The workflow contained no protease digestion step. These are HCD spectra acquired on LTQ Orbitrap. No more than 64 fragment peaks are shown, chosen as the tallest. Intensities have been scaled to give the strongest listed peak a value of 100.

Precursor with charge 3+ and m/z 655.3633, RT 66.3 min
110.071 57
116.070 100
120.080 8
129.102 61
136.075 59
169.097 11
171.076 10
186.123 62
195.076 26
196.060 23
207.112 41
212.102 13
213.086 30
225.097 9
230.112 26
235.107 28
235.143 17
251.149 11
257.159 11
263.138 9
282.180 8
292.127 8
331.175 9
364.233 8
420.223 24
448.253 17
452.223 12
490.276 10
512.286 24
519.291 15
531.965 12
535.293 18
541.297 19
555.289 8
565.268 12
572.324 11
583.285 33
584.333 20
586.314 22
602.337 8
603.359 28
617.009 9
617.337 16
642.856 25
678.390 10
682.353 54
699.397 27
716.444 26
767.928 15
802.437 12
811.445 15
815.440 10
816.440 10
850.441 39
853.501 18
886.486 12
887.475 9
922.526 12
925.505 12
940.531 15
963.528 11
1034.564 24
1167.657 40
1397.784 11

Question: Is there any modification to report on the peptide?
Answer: Nope.

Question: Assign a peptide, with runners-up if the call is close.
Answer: YAGKYVPAIAHLIHSLNP (0.99)

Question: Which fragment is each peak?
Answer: 116.070 -> y_1 | 186.123 -> int. GK | 136.075 -> imm Y | 110.071 -> imm H | 682.353 -> b_6 | 207.112 -> a_2 | 1167.657 -> y_11-H2O | 850.441 -> b_8 | 583.285 -> b_5 | 213.086 -> y_2-NH3 | 603.359 -> int. PAIAHL | 235.107 -> b_2 | 699.397 -> b_13^2 | 230.112 -> y_2 | 642.856 -> b_12^2 | 420.223 -> b_4 | 1034.564 -> b_10 | 586.314 -> b_11^2 | 584.333 -> y_11-H2O^2 | 235.143 -> int. YV-CO | 448.253 -> int. GKYV | 767.928 -> b_14^2 | 811.445 -> b_15^2 | 212.102 -> y_2-H2O | 452.223 -> int. HSLN | 802.437 -> b_15-H2O^2 | 169.097 -> int. PA | 257.159 -> int. AGK | 963.528 -> b_9 | 1397.784 -> b_13 | 251.149 -> int. HL | 490.276 -> int. PAIAH | 225.097 -> int. HS | 263.138 -> int. YV | 555.289 -> a_5 | 364.233 -> int. HLI | 292.127 -> b_3 | 282.180 -> int. PAI

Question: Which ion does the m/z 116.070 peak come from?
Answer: The peak at m/z 116.070 comes from y_1, that is, the last residue (P), charge 1+.

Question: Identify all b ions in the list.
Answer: b2, b3, b4, b5, b6, b8, b9, b10, b11, b12, b13, b14 and b15.